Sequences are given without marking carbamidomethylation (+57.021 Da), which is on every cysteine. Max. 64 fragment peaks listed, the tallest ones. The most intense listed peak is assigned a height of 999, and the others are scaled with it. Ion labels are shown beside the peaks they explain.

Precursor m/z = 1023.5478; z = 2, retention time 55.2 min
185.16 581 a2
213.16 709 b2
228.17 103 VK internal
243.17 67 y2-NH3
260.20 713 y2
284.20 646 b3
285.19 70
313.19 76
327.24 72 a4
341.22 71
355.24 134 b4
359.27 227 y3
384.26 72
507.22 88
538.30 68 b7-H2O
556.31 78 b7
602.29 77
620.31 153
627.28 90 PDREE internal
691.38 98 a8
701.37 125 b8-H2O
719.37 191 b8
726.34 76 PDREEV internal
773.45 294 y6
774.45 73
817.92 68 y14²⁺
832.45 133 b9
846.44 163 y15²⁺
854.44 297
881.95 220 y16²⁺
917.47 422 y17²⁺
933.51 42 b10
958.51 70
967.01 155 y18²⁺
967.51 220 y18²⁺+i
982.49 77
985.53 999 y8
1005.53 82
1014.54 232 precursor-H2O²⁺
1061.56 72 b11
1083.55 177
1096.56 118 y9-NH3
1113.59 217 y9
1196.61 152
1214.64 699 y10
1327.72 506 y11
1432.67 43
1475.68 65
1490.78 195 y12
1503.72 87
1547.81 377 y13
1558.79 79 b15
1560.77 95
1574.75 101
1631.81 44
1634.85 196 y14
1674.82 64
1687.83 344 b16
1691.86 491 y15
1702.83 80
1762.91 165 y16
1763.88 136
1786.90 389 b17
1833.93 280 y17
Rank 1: LVAAGSGYITQPDREEVKL
Assignment confidence: 99%
Calculated mass: 2045.0793 Da
Precursor mass error: +0.8 ppm
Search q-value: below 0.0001
Species: Myxococcus xanthus
Precursor neutral mass: 2045.081 Da
Order not fixed by the main ion series: P12-D13, R14-E15, K18-L19

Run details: The biological material was derived from Myxococcus xanthus DK 1622. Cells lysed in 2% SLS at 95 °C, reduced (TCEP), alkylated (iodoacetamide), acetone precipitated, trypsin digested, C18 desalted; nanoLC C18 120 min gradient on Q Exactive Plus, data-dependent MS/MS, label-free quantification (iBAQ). Recorded for this sample: strain: DK1622 derivative. enzyme=trypsin.